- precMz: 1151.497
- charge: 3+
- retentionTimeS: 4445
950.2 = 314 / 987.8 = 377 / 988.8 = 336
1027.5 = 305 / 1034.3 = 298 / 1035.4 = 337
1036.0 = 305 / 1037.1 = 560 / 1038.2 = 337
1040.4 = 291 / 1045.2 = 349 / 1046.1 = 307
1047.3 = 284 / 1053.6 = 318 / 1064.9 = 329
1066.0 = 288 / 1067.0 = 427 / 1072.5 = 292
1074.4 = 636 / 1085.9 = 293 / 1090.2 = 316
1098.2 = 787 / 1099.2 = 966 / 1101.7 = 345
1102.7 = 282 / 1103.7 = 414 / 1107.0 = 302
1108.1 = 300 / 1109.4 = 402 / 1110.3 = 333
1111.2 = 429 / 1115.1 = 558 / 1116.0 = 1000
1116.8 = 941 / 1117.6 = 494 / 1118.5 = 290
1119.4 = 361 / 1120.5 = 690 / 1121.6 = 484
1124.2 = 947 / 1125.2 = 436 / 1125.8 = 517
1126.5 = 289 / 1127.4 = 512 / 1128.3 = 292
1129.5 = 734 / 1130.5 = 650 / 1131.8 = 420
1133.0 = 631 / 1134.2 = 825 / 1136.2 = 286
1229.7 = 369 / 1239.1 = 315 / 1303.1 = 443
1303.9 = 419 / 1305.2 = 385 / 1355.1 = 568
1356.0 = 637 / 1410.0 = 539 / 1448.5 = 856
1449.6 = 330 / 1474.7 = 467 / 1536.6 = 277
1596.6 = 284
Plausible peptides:
- DN[Deamidated]LTLWTSDMQGDGEEQNKEALQDVEDENQ, 0.15
- DNLTLWTSDMQ[Deamidated]GDGEEQNKEALQDVEDENQ, 0.10
- DNLTLWTSDMQGDGEEQN[Deamidated]KEALQDVEDENQ, 0.10
- DNLTLWTSDMQGDGEEQNKEALQDVEDENQ at M+1, 0.10
Neutral mass: 3451.469 Da
Fragment matches under the best match:
ion	m/z
y24 2+	1355.1
y25 2+	1448.5
b22 2+	1239.1
b23 2+	1303.1
b26 2+	1474.7
b28 2+	1596.6
y9-NH3	1072.5

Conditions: The proteins were cleaved with trypsin. The fragments were produced by CID. Fragment masses are of low resolution, good to about 0.5 m/z.